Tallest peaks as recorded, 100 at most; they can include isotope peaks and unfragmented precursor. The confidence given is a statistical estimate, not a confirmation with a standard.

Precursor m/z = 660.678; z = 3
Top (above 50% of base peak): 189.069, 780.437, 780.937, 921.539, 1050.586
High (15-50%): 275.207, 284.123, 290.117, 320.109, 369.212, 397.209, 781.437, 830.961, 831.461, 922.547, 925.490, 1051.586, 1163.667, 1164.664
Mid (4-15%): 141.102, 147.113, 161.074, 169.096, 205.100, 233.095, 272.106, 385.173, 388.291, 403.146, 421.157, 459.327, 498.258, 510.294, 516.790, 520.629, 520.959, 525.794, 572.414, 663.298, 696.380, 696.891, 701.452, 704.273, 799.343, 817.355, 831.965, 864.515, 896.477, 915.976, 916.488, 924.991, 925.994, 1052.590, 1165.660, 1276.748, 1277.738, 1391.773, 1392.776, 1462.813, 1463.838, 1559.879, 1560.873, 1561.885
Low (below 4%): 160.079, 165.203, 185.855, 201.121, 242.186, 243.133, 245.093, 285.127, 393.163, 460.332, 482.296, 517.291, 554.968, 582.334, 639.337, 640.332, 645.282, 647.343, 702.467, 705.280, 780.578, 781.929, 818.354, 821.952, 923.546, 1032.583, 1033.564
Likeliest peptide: MGMTPADIIEGYELALKK, confident, 99%
Modifications: none
Intensity explained: 91%
Bond coverage: 17 of 17
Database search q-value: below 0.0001
Precursor neutral mass: 1979.012 Da
Fragment ions:
780.437: y14++
780.937: y14++ isotope
1050.586: y9+
921.539: y8+
189.069: b2+
284.123: int. PAD
1163.667: y10+
831.461: y15++ isotope
830.961: y15++
1051.586: y9+ isotope
781.437: y14++ 2nd isotope
1164.664: y10+ isotope
922.547: y8+ isotope
397.209: int. PADI
290.117: int. GMT
925.490: y17++ isotope
320.109: b3+
275.207: y2+
421.157: b4+
831.965: y15++ 2nd isotope
1559.879: y14+
924.991: y17++
864.515: y7+
1560.873: y14+ isotope
403.146: b4-H2O+
459.327: y4+
799.343: b8-H2O+
704.273: b7+
701.452: y6+
1276.748: y11+
572.414: y5+
385.173: int. TPAD
233.095: int. MT
510.294: int. PADII
161.074: a2+
817.355: b8+
516.790: y9-H2O++
141.102: int. PA-CO
205.100: int. MT-CO
1165.660: y10+ 2nd isotope
388.291: y3+
1052.590: y9+ 2nd isotope
1391.773: y12+
169.096: int. PA
525.794: y9++
915.976: y17-H2O++
1462.813: y13+
925.994: y17++ 2nd isotope
272.106: int. GMT-H2O
1561.885: y14+ 2nd isotope
896.477: y16++
147.113: y1+
923.546: y8+ 2nd isotope
1033.564: y9-NH3+
705.280: b7+ isotope
242.186: int. LK
821.952: y15-H2O++
582.334: y10++
517.291: y9-H2O++ isotope
818.354: b8+ isotope
639.337: int. PADIIE
460.332: y4+ isotope
285.127: int. PAD isotope
393.163: a4+
243.133: int. IE

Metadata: The sample analysed here came from Nezara viridula. Proteolysis was carried out with trypsin. Instrument | Q Exactive Plus.